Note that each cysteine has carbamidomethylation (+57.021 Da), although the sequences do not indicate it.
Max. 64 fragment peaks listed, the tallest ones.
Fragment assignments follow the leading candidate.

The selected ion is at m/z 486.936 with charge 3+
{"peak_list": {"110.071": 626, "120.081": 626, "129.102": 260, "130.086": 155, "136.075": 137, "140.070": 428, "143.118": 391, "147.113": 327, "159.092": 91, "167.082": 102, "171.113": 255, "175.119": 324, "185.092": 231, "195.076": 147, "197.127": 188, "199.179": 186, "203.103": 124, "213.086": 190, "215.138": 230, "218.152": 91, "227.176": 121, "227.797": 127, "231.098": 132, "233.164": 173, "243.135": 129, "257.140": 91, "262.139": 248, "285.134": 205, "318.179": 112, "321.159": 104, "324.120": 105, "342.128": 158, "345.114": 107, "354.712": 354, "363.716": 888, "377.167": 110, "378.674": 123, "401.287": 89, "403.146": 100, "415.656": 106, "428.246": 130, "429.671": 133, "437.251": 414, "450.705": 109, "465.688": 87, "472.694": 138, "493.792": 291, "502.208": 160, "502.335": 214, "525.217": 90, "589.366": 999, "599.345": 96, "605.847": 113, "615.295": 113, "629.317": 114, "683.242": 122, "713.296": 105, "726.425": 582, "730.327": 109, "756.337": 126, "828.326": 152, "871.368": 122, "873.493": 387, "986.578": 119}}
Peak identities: y1 +R = 175.119, y3 +LL = 401.287, y4 +T = 502.335, y5 +S = 589.366, y6 +H = 726.425, y6^2 = 363.716, y7 +F = 873.493, y7^2 = 437.251, y8 +L = 986.578, y8^2 = 493.792, b2 +ET = 231.098, y6-H2O^2 = 354.712, y7-H2O^2 = 428.246, y10-H2O^2 = 605.847, b2-H2O = 213.086, b3-H2O = 342.128, a2 = 203.103, int. TL-H2O = 197.127, int. IL-CO = 199.179, int. TL = 215.138, int. IL = 227.176, int. EI = 243.135, int. FH-CO = 257.140, int. FH = 285.134, imm H = 110.071, imm F = 120.081
Sequence: ETEILFHSTLLR - very high
PTMs: none
Monoisotopic mass: 1457.7878 Da
Share of listed intensity explained: 58%
Bond coverage: 8 of 11
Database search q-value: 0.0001
Measured neutral mass: 1457.786 Da

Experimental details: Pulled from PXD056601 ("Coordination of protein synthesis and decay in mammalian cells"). Sample source (organism): Mus musculus. The digest was prepared with trypsin. Mass spectrometer Orbitrap Exploris 480, fragmentation HCD.